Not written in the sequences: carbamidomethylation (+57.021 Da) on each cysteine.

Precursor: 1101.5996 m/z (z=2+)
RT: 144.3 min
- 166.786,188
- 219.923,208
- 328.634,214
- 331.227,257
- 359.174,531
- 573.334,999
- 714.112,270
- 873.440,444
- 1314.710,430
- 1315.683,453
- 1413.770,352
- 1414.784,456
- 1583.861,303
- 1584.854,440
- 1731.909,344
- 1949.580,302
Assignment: VMQLFGLVNTLLANDPTSLR, probability 0.90
Calculated mass: 2201.1878 Da
Precursor mass error: -1.4 ppm
Intensity explained: 64%
Taxon: Homo sapiens
Precursor neutral mass: 2201.185 Da
Order not fixed by the main ion series: V1-Q3, L4-F5, G6-L7, N9-L12, A13-D15, P16-R20
Ions assigned:
* 359.174 = b3
* 573.334 = y5
* 873.440 = y8
* 1314.710 = y12
* 1413.770 = y13
* 1414.784 = y13 M+1
* 1583.861 = y15
* 1584.854 = y15 M+1

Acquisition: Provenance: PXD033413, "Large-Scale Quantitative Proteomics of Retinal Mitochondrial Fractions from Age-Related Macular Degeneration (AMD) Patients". The specimen is from Homo sapiens. Proteolysis: trypsin. Acquisition was done on Orbitrap Fusion Lumos.